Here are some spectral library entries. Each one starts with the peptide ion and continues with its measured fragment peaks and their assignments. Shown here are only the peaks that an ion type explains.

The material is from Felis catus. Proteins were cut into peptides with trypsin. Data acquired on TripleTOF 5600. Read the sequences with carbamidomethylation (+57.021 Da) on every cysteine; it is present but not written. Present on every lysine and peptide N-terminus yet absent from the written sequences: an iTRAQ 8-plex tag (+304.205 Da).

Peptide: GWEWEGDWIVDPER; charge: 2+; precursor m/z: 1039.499
159.09	8	imm(W)
175.12	30	y1
362.24	10	b1
384.19	10	y3-17
401.22	100	y3
520.32	8	a2
548.32	10	b2
677.35	9	b3
728.40	6	y6
863.45	7	b4
914.50	10	y7
1030.52	5	precursor-18(2+)
1164.54	9	b7
Certainty: firm